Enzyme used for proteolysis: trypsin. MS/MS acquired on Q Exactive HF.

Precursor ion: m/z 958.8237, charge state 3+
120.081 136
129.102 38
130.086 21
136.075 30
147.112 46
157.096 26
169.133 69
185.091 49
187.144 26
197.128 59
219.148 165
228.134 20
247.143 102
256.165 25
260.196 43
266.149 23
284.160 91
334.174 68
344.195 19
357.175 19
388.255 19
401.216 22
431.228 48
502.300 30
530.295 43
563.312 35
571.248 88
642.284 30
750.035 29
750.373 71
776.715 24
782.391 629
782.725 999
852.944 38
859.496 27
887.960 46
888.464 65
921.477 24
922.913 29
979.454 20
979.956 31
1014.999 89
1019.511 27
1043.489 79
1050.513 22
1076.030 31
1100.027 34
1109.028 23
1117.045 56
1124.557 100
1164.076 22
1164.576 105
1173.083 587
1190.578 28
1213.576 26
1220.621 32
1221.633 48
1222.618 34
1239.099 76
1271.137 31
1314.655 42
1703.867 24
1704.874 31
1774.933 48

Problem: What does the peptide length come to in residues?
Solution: Its length is 25 residues.

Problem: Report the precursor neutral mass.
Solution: 2873.449 Da, calculated as (m/z − 1.00728) × 3.

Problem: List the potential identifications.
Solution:
* FVSPVPPNFDAPANYNREPFNLQLK (0.99)

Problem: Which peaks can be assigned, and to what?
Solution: 1173.083 (y20++), 219.148 (a2), 120.081 (Imm-F), 1164.576 (y20-NH3++), 247.143 (b2), 1124.557 (y19++), 284.160 (internal VSP), 571.248 (internal PPNFD), 334.174 (b3), 888.464 (y15++ M+1), 1774.933 (y15), 431.228 (b4), 887.960 (y15++), 147.112 (y1), 530.295 (b5), 260.196 (y2), 1314.655 (y23++), 129.102 (y1-H2O), 1222.618 (y21++), 1076.030 (y18++), 1271.137 (y22++), 1704.874 (y14 M+1), 502.300 (a5), 136.075 (Imm-Y), 642.284 (internal PPNFDA), 859.496 (y7), 1703.867 (y14), 266.149 (internal VSP-H2O), 1164.076 (y20-H2O++), 130.086 (y1-NH3), 388.255 (y3)

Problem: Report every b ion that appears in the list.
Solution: b2, b3, b4 and b5.

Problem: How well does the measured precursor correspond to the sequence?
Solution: Calculated m/z: 958.8240; error: -0.3 ppm.

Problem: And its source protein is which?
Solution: Eukaryotic translation initiation factor 3 subunit L (LOC116289551, A0A6P8H9Y3, Actinia tenebrosa), residues 382 to 406.